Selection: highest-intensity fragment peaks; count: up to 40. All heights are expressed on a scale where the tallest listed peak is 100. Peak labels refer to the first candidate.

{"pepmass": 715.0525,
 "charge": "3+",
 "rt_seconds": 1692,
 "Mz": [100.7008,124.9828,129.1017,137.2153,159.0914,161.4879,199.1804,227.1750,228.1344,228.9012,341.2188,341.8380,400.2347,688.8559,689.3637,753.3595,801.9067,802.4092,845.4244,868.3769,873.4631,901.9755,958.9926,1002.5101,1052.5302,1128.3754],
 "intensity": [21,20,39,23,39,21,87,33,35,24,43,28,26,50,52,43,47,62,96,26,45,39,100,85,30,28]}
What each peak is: 199.1804 is a2; 227.1750 is b2; 228.1344 is internal-IN; 341.2188 is b3; 688.8559 is y12(2+); 689.3637 is y12(2+) M+1; 753.3595 is y6; 801.9067 is y14(2+); 802.4092 is y14(2+) M+1; 845.4244 is y15(2+); 868.3769 is y7; 901.9755 is y16(2+); 958.9926 is y17(2+)
Top candidate: LINISPEPVKIADETYGQR
Conf.: 90%
Mods: none
Calculated mass: 2142.1321 Da
Backbone bonds with an ion: 7 of 18
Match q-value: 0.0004
From protein: Transglutaminase (CPZ25_007980, A0A4P9C6Z5)
Protein's organism: Eubacterium maltosivorans

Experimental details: The sample analysed here came from Eubacterium maltosivorans. Recorded for this sample: material: cells; medium: basal medium with 2.5 g/L peptone and 2.5 g/L yeast extract; treatment: betaine; dose: 20 mM; time: late exponential phase. The sample was digested using trypsin. Note that the data were acquired on Orbitrap Exploris 480 with HCD fragmentation.